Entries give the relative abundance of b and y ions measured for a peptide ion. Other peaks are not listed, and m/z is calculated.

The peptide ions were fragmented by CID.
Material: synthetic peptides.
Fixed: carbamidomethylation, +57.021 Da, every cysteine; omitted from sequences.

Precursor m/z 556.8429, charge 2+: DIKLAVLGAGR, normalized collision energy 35
499.329[100](y(10)^2) 442.787[95](y(9)^2)
643.389[91](y(7)) 756.473[85](y(8))
360.199[36](y(4)) 470.297[35](b(4))
572.352[32](y(6)) 473.283[29](y(5))
541.334[16](b(5)) 753.487[15](b(7))
640.403[11](b(6)) 884.568[10](y(9))
357.213[7](b(3)) 303.178[4](y(3))
229.118[3](b(2)) 810.508[3](b(8))
881.545[3](b(9)) 175.119[2](y(1))
232.140[2](y(2)) 938.567[2](b(10))
469.787[1](b(10)^2)

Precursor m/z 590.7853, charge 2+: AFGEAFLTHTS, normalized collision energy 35
962.458[100](y(9)) 705.357[73](y(6))
776.394[73](y(7)) 558.288[69](y(5))
445.204[45](y(4)) 736.366[42](b(7))
538.264[35](b(10)^2) 623.282[33](b(6))
974.473[33](b(9)) 344.156[29](y(3))
837.414[29](b(8)) 476.214[27](b(5))
405.177[25](b(4)) 219.113[20](b(2))
555.267[17](y(10)^2) 905.436[11](y(8))
487.740[10](b(9)^2) 207.098[8](y(2))
276.134[8](b(3)) 481.733[7](y(9)^2)
453.222[2](y(8)^2) 1075.521[2](b(10))

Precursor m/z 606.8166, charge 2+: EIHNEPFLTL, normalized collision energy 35
541.269[100](b(9)^2) 980.484[47](b(8))
542.295[26](y(9)^2) 233.150[25](y(2))
590.355[14](y(5)) 623.278[11](b(5))
490.745[9](b(8)^2) 867.400[8](b(7))
1081.531[5](b(9)) 346.234[4](y(3))
493.302[4](y(4)) 494.236[1](b(4))

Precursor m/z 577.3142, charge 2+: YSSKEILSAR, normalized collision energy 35
688.399[100](y(6)) 559.356[81](y(5))
452.267[53](y(8)^2) 495.783[47](y(9)^2)
446.272[33](y(4)) 903.526[23](y(8))
333.188[20](y(3)) 816.494[17](y(7))
595.272[13](b(5)) 708.356[13](b(6))
821.440[11](b(7)) 408.751[10](y(7)^2)
466.230[5](b(4)) 251.103[4](b(2))
246.156[3](y(2)) 979.509[3](b(9))
990.558[3](y(9)) 175.119[2](y(1))
908.472[2](b(8))

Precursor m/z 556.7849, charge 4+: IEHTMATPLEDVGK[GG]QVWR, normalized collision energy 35
720.883[100](y(11)^2) 481.241[96](b(4))
672.357[37](y(10)^2) 493.780[17](y(7)^2)
784.366[17](b(7)) 546.271[15](b(14)^3)
615.815[15](y(9)^2) 514.607[11](y(12)^3)
392.687[9](b(7)^2) 361.198[7](y(2))
538.286[7](y(13)^3) 588.325[6](y(4))
460.267[5](y(3)) 683.318[5](b(6))
441.213[4](b(8)^2) 444.246[4](y(6)^2)
771.407[4](y(12)^2) 243.134[3](b(2))
497.755[3](b(9)^2) 588.958[3](b(15)^3)
704.349[3](y(17)^3) 342.163[2](b(6)^2)
415.735[2](y(5)^2) 562.276[2](b(10)^2)
612.281[2](b(5)) 619.790[2](b(11)^2)
621.980[2](b(16)^3) 661.335[2](y(16)^3)
669.324[2](b(12)^2) 697.835[2](b(13)^2)
806.926[2](y(13)^2) 380.193[1](b(3))
581.966[1](y(14)^3) 882.933[1](b(15)^2)
887.485[1](y(6))

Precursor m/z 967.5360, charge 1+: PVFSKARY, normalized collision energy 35
786.462[100](b(7)) 559.324[24](b(5))
630.361[23](b(6)) 431.229[11](b(4))
771.415[8](y(6)) 344.197[7](b(3))
537.314[7](y(4)) 624.346[6](y(5))
409.219[4](y(3)) 870.483[3](y(7))
338.182[2](y(2))

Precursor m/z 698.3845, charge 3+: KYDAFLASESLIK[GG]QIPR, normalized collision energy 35
911.491[100](b(15)^2) 669.851[70](b(12)^2)
272.172[66](y(2)) 755.452[62](y(5))
513.314[49](y(4)) 868.536[33](y(6))
983.026[32](y(16)^2) 809.419[28](b(7))
1338.694[26](b(12)) 738.382[22](b(6))
1225.610[20](b(11)) 385.256[19](y(3))
625.298[15](b(5)) 1025.494[13](b(9))
434.772[12](y(6)^2) 981.620[12](y(7))
378.230[11](y(5)^2) 556.767[11](b(10)^2)
854.949[11](b(14)^2) 901.494[11](y(15)^2)
642.867[10](y(10)^2) 843.981[10](y(14)^2)
896.451[10](b(8)) 960.017[10](b(16)^2)
1112.526[10](b(10)) 678.386[9](y(11)^2)
734.928[9](y(12)^2) 790.920[9](b(13)^2)
534.830[8](y(8)^2) 613.309[8](b(11)^2)
1068.652[8](y(8)) 599.351[7](y(9)^2)
491.314[6](y(7)^2) 808.462[6](y(13)^2)
407.193[5](b(3)) 478.230[5](b(4))
405.213[4](b(7)^2) 1197.695[4](y(9))
369.695[3](b(6)^2) 292.166[2](b(2))
448.729[2](b(8)^2) 1284.727[1](y(10))
1355.764[1](y(11))

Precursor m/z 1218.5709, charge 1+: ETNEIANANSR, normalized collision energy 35
1089.528[100](y(10)) 745.395[76](y(7))
874.438[13](y(8)) 988.481[11](y(9))
447.231[10](y(4)) 632.311[10](y(6))
561.274[9](y(5)) 772.347[4](b(7))
658.304[3](b(6)) 843.384[3](b(8))
474.183[2](b(4)) 587.267[2](b(5))
376.194[1](y(3)) 1044.459[1](b(10))

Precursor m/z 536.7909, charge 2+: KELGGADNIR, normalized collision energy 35
815.437[100](y(8)) 702.353[73](y(7))
944.480[59](y(9)) 402.246[28](y(3))
645.331[19](y(6)) 671.336[17](b(7))
371.229[13](b(3)) 517.273[11](y(4))
588.310[8](y(5)) 258.145[7](b(2))
175.119[6](y(1)) 898.463[6](b(9))
408.222[4](y(8)^2) 428.250[4](b(4))
472.743[4](y(9)^2) 485.272[4](b(5))
556.309[3](b(6)) 785.379[3](b(8))
288.203[2](y(2)) 336.172[2](b(7)^2)

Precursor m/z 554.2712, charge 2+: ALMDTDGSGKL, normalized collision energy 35
923.414[100](y(9)) 462.211[57](y(9)^2)
792.373[55](y(8)) 976.440[30](b(10))
488.724[26](b(10)^2) 185.128[21](b(2))
677.346[18](y(7)) 461.272[15](y(5))
532.244[14](b(5)) 431.196[12](b(4))
576.299[10](y(6)) 647.271[10](b(6))
791.324[10](b(8)) 518.753[9](y(10)^2)
316.169[8](b(3)) 317.218[8](y(3))
848.345[7](b(9)) 260.197[4](y(2))
404.250[3](y(4)) 704.292[3](b(7))

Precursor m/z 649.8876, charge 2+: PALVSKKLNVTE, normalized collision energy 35
576.361[100](b(11)^2) 918.525[92](y(8))
565.843[80](y(10)^2) 282.181[47](b(3))
1017.594[38](y(9)) 525.837[37](b(10)^2)
601.361[29](y(11)^2) 703.398[27](y(6))
1050.667[26](b(10)) 381.250[24](b(4))
831.493[24](y(7)) 575.304[22](y(5))
468.282[21](b(5)) 837.556[20](b(8))
249.108[13](y(2)) 596.377[13](b(6))
951.599[13](b(9)) 724.472[12](b(7))
1130.678[10](y(10)) 1151.715[8](b(11))
509.301[7](y(9)^2) 298.692[4](b(6)^2)
459.766[4](y(8)^2) 462.219[4](y(4))
476.303[4](b(9)^2) 348.177[3](y(3))
419.281[2](b(8)^2) 1201.715[2](y(11))

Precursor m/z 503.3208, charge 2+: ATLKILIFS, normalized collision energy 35
753.523[100](b(7)) 450.799[59](b(8)^2)
253.118[40](y(2)) 640.439[33](b(6))
833.549[26](y(7)) 900.592[17](b(8))
366.202[14](y(3)) 479.286[7](y(4))
720.465[7](y(6)) 173.092[6](b(2))
527.355[5](b(5)) 414.271[4](b(4))
417.278[3](y(7)^2) 592.370[3](y(5))
286.176[2](b(3)) 377.265[2](b(7)^2)
467.802[2](y(8)^2)

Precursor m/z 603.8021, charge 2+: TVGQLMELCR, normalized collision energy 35
1006.481[100](y(8)) 708.317[82](y(5))
821.401[56](y(6)) 577.276[50](y(4))
503.744[24](y(8)^2) 448.234[20](y(3))
335.150[17](y(2)) 201.123[16](b(2))
499.287[15](b(5)) 386.203[10](b(4))
630.328[8](b(6)) 1032.485[7](b(9))
475.233[6](y(7)^2) 759.371[6](b(7))
872.455[6](b(8)) 949.459[6](y(7))
553.278[5](y(9)^2) 411.204[4](y(6)^2)
175.119[3](y(1)) 258.145[3](b(3))
354.662[2](y(5)^2)

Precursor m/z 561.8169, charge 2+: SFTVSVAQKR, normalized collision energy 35
688.410[100](y(6)) 444.767[56](y(8)^2)
502.310[44](y(4)) 888.526[31](y(8))
787.478[29](y(7)) 601.378[27](y(5))
336.155[19](b(3)) 394.243[15](y(7)^2)
431.272[14](y(3)) 235.108[11](b(2))
518.301[11](y(9)^2) 303.214[7](y(2))
344.709[7](y(6)^2) 175.119[5](y(1))
522.256[5](b(5)) 948.515[3](b(9))
621.324[2](b(6)) 820.420[2](b(8))
301.193[1](y(5)^2)